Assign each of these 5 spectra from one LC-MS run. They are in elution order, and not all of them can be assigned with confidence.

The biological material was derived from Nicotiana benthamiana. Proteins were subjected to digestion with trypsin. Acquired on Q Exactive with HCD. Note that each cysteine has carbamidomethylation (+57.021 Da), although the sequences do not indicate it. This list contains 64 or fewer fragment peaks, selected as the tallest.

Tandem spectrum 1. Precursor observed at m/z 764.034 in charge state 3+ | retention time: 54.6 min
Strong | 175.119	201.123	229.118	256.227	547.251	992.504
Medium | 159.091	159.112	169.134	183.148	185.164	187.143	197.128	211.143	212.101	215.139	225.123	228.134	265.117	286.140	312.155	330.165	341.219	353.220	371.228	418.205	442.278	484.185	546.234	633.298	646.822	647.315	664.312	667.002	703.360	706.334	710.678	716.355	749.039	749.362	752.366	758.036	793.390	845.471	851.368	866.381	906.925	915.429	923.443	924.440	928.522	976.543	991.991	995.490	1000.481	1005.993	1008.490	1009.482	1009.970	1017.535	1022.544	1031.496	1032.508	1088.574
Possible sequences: {"DITLGFVDLLRDDFVEQDR with an aluminium ion in place of three protons (+23.958 Da) (unlocalised)": "probable, 90%"}
Ion assignments: y1 (175.119); y3 (418.205); y4 (547.251); y6 (793.390); y10 2+ (646.822); y11 2+ (703.360); y15 2+ (924.440); y17 2+ (1031.496); b2 (229.118); b3 (330.165); b13 2+ (749.362); y4-H2O 2+ (265.117); y15-H2O 2+ (915.429); b3-H2O (312.155); b17-H2O 2+ (991.991); a2 (201.123); precursor-H2O 3+ (758.036); internal IT-CO (187.143); internal IT-H2O (197.128); internal IT (215.139)

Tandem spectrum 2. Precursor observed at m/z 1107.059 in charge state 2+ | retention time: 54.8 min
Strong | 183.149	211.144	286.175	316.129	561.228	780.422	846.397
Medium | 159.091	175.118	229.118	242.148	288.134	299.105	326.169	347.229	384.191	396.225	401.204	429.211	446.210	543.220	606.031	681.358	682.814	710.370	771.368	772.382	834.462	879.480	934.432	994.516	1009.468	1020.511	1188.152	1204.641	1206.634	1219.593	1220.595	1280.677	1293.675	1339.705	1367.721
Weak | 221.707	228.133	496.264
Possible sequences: {"VAGGPLGEVVDPLYPGGSFDPLG": "probable, 90%"}
Explained intensity: 63%
Ion assignments: y3 (286.175); y4 (401.204); y9 (846.397); y10 (1009.468); y12 (1219.593); b3 (228.133); b8 (681.358); b9 (780.422); b10 (879.480); b11 (994.516); b13 (1204.641); b14 (1367.721); internal PL-CO (183.149); internal PL (211.144); internal EV (229.118); internal DPL (326.169); internal PGGSFD (561.228); y12 isotope (1220.595)

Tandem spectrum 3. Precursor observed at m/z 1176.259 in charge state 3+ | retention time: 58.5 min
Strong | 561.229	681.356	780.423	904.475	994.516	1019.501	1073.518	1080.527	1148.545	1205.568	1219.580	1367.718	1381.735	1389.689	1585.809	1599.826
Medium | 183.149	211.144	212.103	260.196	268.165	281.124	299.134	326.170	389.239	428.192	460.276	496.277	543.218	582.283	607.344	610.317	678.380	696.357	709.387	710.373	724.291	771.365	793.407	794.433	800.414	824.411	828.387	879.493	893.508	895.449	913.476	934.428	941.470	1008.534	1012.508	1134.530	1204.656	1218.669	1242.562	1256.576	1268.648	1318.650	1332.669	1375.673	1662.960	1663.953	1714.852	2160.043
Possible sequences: none found

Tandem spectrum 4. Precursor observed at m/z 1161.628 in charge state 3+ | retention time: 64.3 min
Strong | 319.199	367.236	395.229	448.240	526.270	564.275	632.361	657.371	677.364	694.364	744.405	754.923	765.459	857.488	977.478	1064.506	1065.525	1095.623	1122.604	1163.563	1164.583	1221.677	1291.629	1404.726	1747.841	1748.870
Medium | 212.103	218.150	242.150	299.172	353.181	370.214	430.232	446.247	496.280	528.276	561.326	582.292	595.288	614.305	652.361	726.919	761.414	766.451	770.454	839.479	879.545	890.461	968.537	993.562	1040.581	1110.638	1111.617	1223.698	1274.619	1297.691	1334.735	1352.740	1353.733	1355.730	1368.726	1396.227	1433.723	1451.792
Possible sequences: {"IQGIGAGFIPGVLEVGLIDEVIQVSSEEAIETAK at M+1": "confident, 99%"}
Explained intensity: 56%
Ion assignments: y2 (218.150); y3 (319.199); y4 (448.240); y5 (561.326); y6 (632.361); y7 (761.414); y8 (890.461); y9 (977.478); y10 (1064.506); y11 (1163.563); y11 2+ (582.292); y12 (1291.629); y13 (1404.726); y16 (1747.841); b2 (242.150); b3 (299.172); b8 (744.405); b9 (857.488); b12 (1110.638); b13 (1223.698); b14 (1352.740); y4-H2O (430.232); y12-NH3 (1274.619); y13-NH3 2+ (694.364); b4-NH3 (395.229); b9-H2O (839.479); b11-H2O (993.562); b14-H2O (1334.735); internal IPGV (367.236); internal PGVLE (496.280); b14 isotope (1353.733)

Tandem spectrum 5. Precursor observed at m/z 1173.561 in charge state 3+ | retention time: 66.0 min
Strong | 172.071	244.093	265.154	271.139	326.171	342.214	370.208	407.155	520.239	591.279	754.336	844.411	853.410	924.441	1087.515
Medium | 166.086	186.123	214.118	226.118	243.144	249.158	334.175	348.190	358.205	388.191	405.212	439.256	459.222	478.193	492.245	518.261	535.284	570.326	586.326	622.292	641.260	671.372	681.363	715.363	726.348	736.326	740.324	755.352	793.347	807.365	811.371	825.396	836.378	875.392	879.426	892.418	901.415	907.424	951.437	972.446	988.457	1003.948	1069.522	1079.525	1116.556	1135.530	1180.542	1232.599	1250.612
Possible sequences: {"DQYIAYVAYPLDLFEEGSVTNM[Oxidation]FTSIVGNVF": "probable, 85%"}
Explained intensity: 65%
Ion assignments: y1 (166.086); y2 (265.154); y5 (535.284); b2 (244.093); b3 (407.155); b4 (520.239); b5 (591.279); b6 (754.336); b7 (853.410); b8 (924.441); b9 (1087.515); y5-NH3 (518.261); b6-H2O (736.326); b7-NH3 (836.378); b8-NH3 (907.424); a4 (492.245); a6 (726.348); internal GN (172.071); internal NV-CO (186.123); internal NV (214.118); internal VGN (271.139); internal PLD (326.171); internal AYV (334.175); internal YIA (348.190); internal VGNV (370.208); internal QYI (405.212); internal PLDL (439.256); internal PLDLF (586.326); internal PLDLFE (715.363)